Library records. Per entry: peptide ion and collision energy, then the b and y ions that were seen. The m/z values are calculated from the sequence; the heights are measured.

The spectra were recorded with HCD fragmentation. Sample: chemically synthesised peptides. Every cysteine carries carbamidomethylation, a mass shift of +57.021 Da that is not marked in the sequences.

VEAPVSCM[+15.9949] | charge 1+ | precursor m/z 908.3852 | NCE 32
[166.053,27] (y1)|[229.118,11] (b2)|[300.155,16] (b3)|[326.084,45] (y2)|[397.208,13] (b4)|[413.116,59] (y3)|[496.277,6] (b5)|[512.184,5] (y4)|
[583.309,3] (b6)|[609.237,100] (y5)|[680.274,30] (y6)

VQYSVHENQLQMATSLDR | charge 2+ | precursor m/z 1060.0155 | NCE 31
[175.119,38] (y1)|[228.134,61] (b2)|[290.146,6] (y2)|[391.198,15] (b3)|[403.230,5] (y3)|[478.230,14] (b4)|[490.262,18] (y4)|[577.298,6] (b5)|
[591.310,16] (y5)|[662.347,25] (y6)|[714.357,24] (b6)|[771.870,94] (y13^2)|[793.387,30] (y7)|[815.388,6] (b14^2)|[821.404,13] (y14^2)|[843.400,20] (b7)|
[864.920,21] (y15^2)|[921.446,34] (y8)|[946.452,49] (y16^2)|[957.442,9] (b8)|[1010.481,10] (y17^2)|[1034.530,37] (y9)|[1085.501,14] (b9)|[1162.589,24] (y10)|
[1198.585,13] (b10)|[1276.631,74] (y11)|[1326.644,11] (b11)|[1405.674,81] (y12)|[1457.684,7] (b12)|[1528.721,7] (b13)|[1542.733,100] (y13)|[1629.769,3] (b14)|
[1641.801,15] (y14)|[1728.833,18] (y15)|[1891.897,15] (y16)|[1944.912,3] (b17)

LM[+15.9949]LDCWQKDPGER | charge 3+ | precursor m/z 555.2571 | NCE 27
[175.119,3] (y1)|[229.622,3] (y4^2)|[261.127,17] (b2)|[351.182,3] (y6^2)|[374.211,3] (b3)|[458.236,71] (y4)|[489.238,2] (b4)|[508.251,1] (y8^2)|
[573.263,7] (y5)|[588.267,12] (y9^2)|[603.768,9] (b9^2)|[645.780,20] (y10^2)|[701.358,6] (y6)|[702.322,100] (y11^2)|[775.840,35] (y12^2)|[829.416,3] (y7)

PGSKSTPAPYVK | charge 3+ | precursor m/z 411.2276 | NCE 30
[147.113,47] (y1)|[155.081,12] (b2)|[242.114,8] (b3)|[246.181,24] (y2)|[253.652,7] (y4^2)|[337.697,26] (y6^2)|[363.693,10] (b8^2)|[370.208,11] (b4)|
[409.245,15] (y3)|[412.219,17] (b9^2)|[457.241,5] (b5)|[506.297,100] (y4)|[558.288,13] (b6)|[567.811,8] (y11^2)|[577.334,22] (y5)|[674.387,51] (y6)|
[726.378,11] (b8)|[862.467,12] (y8)|[986.494,7] (b10)

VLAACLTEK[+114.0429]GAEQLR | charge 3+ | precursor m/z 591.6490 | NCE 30
[175.119,17] (y1)|[213.160,57] (b2)|[284.197,8] (b3)|[288.203,10] (y2)|[416.262,13] (y3)|[458.254,13] (y7^2)|[515.265,4] (b5)|[522.775,3] (y8^2)|
[545.304,16] (y4)|[573.299,16] (y9^2)|[616.341,14] (y5)|[629.841,15] (y10^2)|[673.363,73] (y6)|[709.856,36] (y11^2)|[745.375,40] (y12^2)|[780.894,100] (y13^2)|
[837.436,22] (y14^2)|[915.501,33] (y7)|[1044.543,29] (y8)|[1145.591,40] (y9)|[1258.675,15] (y10)

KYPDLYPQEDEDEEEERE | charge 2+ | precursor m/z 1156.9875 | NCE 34
[292.166,50] (b2)|[304.162,40] (y2)|[389.218,7] (b3)|[433.204,52] (y3)|[504.245,35] (b4)|[562.247,37] (y4)|[617.329,23] (b5)|[691.289,33] (y5)|
[718.768,2] (y11^2)|[767.295,87] (y12^2)|[780.393,50] (b6)|[820.332,85] (y6)|[848.826,27] (y13^2)|[877.445,2] (b7)|[935.359,23] (y7)|[1011.408,38] (y16^2)|
[1064.401,47] (y8)|[1083.461,3] (b17^2)|[1092.940,13] (y17^2)|[1179.428,32] (y9)|[1249.573,2] (b10)|[1308.471,22] (y10)|[1436.530,8] (y11)|[1533.582,100] (y12)|
[1696.646,3] (y13)

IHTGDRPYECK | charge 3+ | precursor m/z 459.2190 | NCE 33
[147.113,14] (y1)|[251.150,54] (b2)|[307.143,38] (y2)|[348.655,6] (y5^2)|[352.198,3] (b3)|[426.705,11] (y6^2)|[436.186,4] (y3)|[484.219,1] (y7^2)|
[512.729,20] (y8^2)|[535.257,1] (b9^2)|[563.253,100] (y9^2)|[599.249,4] (y4)|[615.272,2] (b10^2)|[631.783,17] (y10^2)|[696.302,14] (y5)|[852.403,2] (y6)|
[1024.452,4] (y8)|[1125.499,3] (y9)

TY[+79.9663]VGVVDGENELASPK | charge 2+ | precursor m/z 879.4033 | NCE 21
[244.166,18] (y2)|[331.198,24] (y3)|[345.085,61] (b2)|[402.235,5] (y4)|[444.153,57] (b3)|[501.174,27] (b4)|[515.319,3] (y5)|[600.243,66] (b5)|
[644.361,3] (y6)|[699.311,37] (b6)|[707.365,23] (y14^2)|[758.404,4] (y7)|[814.338,16] (b7)|[871.360,13] (b8)|[887.447,5] (y8)|[944.468,32] (y9)|
[1000.402,4] (b9)|[1059.495,76] (y10)|[1158.564,100] (y11)|[1257.632,11] (y12)|[1314.654,62] (y13)|[1413.722,42] (y14)|[1427.609,10] (b13)|[1514.641,5] (b14)

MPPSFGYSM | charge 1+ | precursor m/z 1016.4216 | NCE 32
[229.101,19] (b2)|[237.090,5] (y2)|[326.153,20] (b3)|[413.185,9] (b4)|[560.254,8] (b5)|[604.244,3] (y5)|[617.275,10] (b6)|[780.339,12] (b7)|
[788.328,22] (y7)|[867.371,10] (b8)|[885.381,100] (y8)

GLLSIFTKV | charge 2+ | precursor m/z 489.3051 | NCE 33
[118.086,6] (y1)|[171.113,68] (b2)|[246.181,66] (y2)|[284.197,20] (b3)|[304.194,4] (y5^2)|[347.229,54] (y3)|[371.229,10] (b4)|[404.252,2] (y7^2)|
[494.297,66] (y4)|[607.381,38] (y5)|[694.413,100] (y6)|[807.497,53] (y7)

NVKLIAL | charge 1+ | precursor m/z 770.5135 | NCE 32
[214.119,23] (b2)|[316.223,2] (y3)|[342.214,23] (b3)|[455.298,100] (b4)|[557.402,16] (y5)|[568.382,44] (b5)|[639.419,19] (b6)

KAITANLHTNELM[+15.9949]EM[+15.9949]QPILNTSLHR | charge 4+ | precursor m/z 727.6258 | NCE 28
[175.119,8] (y1)|[312.178,5] (y2)|[313.223,2] (b3)|[364.196,3] (y6^2)|[425.262,5] (y3)|[485.254,3] (b13^3)|[512.294,5] (y4)|[525.806,15] (y9^2)|
[528.268,5] (b14^3)|[532.796,3] (b10^2)|[577.280,11] (b15^3)|[597.317,8] (b11^2)|[613.342,9] (y5)|[615.306,3] (y15^3)|[652.317,3] (b17^3)|[653.859,11] (b12^2)|
[727.385,52] (y6)|[727.706,17] (b19^3)|[727.875,100] (y12^2)|[791.898,24] (b14^2)|[840.469,36] (y7)|[849.494,3] (b8)|[857.934,4] (y14^2)|[865.416,14] (b15^2)|
[903.455,3] (y23^3)|[929.445,21] (b16^2)|[953.553,5] (y8)|[1034.514,4] (b18^2)|[1050.605,46] (y9)

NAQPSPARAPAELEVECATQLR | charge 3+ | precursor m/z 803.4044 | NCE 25
[175.119,3] (y1)|[186.087,6] (b2)|[288.203,4] (y2)|[314.146,30] (b3)|[416.262,2] (y3)|[488.748,1] (y8^2)|[517.309,4] (y4)|[588.346,3] (y5)|
[595.799,2] (b12^2)|[652.341,2] (b13^2)|[716.863,8] (b14^2)|[748.377,11] (y6)|[758.377,1] (y13^2)|[766.397,3] (b15^2)|[830.918,2] (b16^2)|[877.420,12] (y7)|
[893.459,1] (b9)|[955.991,4] (y17^2)|[976.488,9] (y8)|[999.507,3] (y18^2)|[1048.034,100] (y19^2)|[1105.531,4] (y9)|[1112.063,2] (y20^2)|[1190.591,2] (b12)|
[1218.615,2] (y10)

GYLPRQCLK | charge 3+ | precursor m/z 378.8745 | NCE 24
[147.113,5] (y1)|[221.092,10] (b2)|[260.197,1] (y2)|[352.697,1] (y5^2)|[401.224,78] (y6^2)|[457.766,100] (y7^2)|[539.297,4] (y8^2)|[801.440,3] (y6)